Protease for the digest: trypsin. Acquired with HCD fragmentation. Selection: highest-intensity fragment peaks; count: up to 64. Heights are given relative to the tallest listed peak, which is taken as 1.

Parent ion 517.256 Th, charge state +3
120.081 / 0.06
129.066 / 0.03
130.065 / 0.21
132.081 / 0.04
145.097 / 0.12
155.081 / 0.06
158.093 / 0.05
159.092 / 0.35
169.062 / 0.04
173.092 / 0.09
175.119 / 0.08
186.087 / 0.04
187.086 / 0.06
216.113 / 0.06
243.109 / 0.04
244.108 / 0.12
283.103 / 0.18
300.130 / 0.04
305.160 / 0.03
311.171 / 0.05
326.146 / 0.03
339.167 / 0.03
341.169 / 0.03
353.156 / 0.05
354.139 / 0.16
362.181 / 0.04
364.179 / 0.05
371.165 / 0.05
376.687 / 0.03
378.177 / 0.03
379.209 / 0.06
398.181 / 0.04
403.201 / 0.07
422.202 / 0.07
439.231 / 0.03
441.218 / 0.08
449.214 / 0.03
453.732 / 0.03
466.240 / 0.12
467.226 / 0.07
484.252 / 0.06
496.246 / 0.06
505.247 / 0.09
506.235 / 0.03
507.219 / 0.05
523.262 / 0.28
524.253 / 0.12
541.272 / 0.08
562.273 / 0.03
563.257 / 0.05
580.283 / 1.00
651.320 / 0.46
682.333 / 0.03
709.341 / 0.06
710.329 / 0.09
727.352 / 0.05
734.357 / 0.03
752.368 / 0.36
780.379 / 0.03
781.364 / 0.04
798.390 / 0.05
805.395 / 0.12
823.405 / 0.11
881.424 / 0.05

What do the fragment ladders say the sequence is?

A precursor at m/z 517.256 with charge 3+ means a neutral mass of 1548.746 Da.

y series from the C-terminal end, starting value H2O + H+ (19.018):
y1 175.119: +156.101 = R
y3 379.209: +204.090 = a gap that may be F + G (this step gives no order)
y4 466.240: +87.031 = S
y5 523.262: +57.022 = G
y6 580.283: +57.021 = G
y7 651.320: +71.037 = A
y8 752.368: +101.048 = T
y9 823.405: +71.037 = A
What remains between the final y ion and the whole peptide (MH+)? 726.35 = a stretch that the mass alone does not identify

b series | from N-terminus | start H+ (1.007):
b2 186.087: +185.080 = a gap that may be A + N, or G + Q (this step gives no order)
b3 300.130: +114.043 = N
b4 371.165: +71.035 = A
b5 484.252: +113.087 = L/I
b6 541.272: +57.020 = G
b7 727.352: +186.080 = W
b8 798.390: +71.038 = A

So far the sequence reads [185.080 Da]NALGWATAGGS[204.090 Da]R, with masses in place of the unread parts. I and L are not distinguished.

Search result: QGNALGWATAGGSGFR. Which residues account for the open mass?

- QG: calculated 185.080, observed 185.080
- GF: calculated 204.090, observed 204.090
Its calculated mass is 1548.743 Da, and the precursor gives 1548.746.

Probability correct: 99%
Peaks accounted for: 175.119 -> y1 | 379.209 -> y3 | 466.240 -> y4 | 523.262 -> y5 | 580.283 -> y6 | 651.320 -> y7 | 752.368 -> y8 | 376.687 -> y8(2+) | 823.405 -> y9 | 505.247 -> y10(2+) | 186.087 -> b2 | 300.130 -> b3 | 371.165 -> b4 | 484.252 -> b5 | 541.272 -> b6 | 727.352 -> b7 | 798.390 -> b8 | 305.160 -> y2-NH3 | 362.181 -> y3-NH3 | 449.214 -> y4-NH3 | 506.235 -> y5-NH3 | 562.273 -> y6-H2O | 563.257 -> y6-NH3 | 734.357 -> y8-H2O | 805.395 -> y9-H2O | 403.201 -> y9-H2O(2+) | 169.062 -> b2-NH3 | 283.103 -> b3-NH3 | 353.156 -> b4-H2O | 354.139 -> b4-NH3 | 467.226 -> b5-NH3 | 709.341 -> b7-H2O | 710.329 -> b7-NH3 | 780.379 -> b8-H2O | 781.364 -> b8-NH3 | 881.424 -> b9-H2O | 158.093 -> a2 | 129.066 -> int AG | 145.097 -> int AT-CO | 155.081 -> int AT-H2O | 173.092 -> int AT | 216.113 -> int GW-CO | 243.109 -> int GNA | 244.108 -> int GW | 120.081 -> immonium F | 159.092 -> immonium W